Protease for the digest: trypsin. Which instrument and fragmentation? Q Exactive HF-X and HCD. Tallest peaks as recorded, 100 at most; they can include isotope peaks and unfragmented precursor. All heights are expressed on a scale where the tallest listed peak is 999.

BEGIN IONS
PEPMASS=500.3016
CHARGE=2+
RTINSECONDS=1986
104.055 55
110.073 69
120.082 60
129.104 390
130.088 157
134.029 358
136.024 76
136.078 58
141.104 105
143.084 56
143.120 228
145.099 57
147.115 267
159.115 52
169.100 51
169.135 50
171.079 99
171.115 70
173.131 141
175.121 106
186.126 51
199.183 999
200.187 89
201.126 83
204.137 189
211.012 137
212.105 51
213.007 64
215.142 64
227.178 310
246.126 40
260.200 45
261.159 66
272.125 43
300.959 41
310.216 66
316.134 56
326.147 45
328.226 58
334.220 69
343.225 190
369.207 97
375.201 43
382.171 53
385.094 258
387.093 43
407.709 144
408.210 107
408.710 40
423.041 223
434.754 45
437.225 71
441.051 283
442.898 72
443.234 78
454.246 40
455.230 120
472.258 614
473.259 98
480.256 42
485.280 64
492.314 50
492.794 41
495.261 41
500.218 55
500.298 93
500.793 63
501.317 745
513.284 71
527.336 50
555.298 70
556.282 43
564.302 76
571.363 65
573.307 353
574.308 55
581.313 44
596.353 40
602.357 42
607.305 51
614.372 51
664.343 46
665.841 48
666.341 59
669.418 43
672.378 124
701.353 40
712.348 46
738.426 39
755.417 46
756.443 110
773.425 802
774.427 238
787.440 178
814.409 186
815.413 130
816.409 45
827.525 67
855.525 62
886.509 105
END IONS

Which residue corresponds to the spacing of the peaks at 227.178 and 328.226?
The observed gap, 101.048, agrees with the residue mass of threonine (T), 101.048.

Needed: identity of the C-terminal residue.
Lysine (K).

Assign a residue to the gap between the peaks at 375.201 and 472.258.
Peak-to-peak difference 97.057; matches proline (P), residue mass 97.053.

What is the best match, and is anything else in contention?
- IITVTPNNK, probability 0.99

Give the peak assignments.
129.104 y1-H2O, 130.088 y1-NH3, 147.115 y1, 199.183 a2, 200.187 a2 M+1, 227.178 b2, 261.159 y2, 310.216 b3-H2O, 326.147 int. PNN, 328.226 b3, 375.201 y3, 434.754 y8-H2O²⁺, 454.246 y4-H2O, 455.230 y4-NH3, 472.258 y4, 473.259 y4 M+1, 500.298 prec²⁺, 555.298 y5-H2O, 556.282 y5-NH3, 573.307 y5, 574.308 y5 M+1, 672.378 y6, 755.417 y7-H2O, 773.425 y7, 774.427 y7 M+1, 886.509 y8

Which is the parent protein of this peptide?
tetrahydrofolate synthase (KIJ07_06420, A0ABS7V4N6, Leuconostoc gelidum), residues 369 to 377; the same sequence is also encoded elsewhere (other genes: 1).